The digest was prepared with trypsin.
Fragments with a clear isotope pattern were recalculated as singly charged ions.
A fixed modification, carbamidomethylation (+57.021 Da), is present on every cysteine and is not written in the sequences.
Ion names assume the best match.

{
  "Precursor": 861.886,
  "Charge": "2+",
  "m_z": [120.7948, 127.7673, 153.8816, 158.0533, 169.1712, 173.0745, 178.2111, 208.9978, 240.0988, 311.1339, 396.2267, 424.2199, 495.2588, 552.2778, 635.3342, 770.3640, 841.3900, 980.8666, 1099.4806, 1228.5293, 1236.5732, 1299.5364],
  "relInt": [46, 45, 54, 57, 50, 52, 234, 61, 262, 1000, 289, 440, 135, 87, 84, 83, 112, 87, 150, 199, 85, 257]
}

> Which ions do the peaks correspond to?
240.0988: b2
311.1339: b3
396.2267: a4
424.2199: b4
495.2588: b5
552.2778: y4
770.3640: y6
841.3900: y7
1099.4806: y9
1228.5293: y10
1299.5364: y11

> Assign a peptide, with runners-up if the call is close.
(-17.03)-QQALAEEEAAM(+15.99)NQYK (99%)

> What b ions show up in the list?
b2, b3, b4 and b5.

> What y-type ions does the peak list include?
y4, y6, y7, y9, y10 and y11.

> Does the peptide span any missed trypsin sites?
Zero.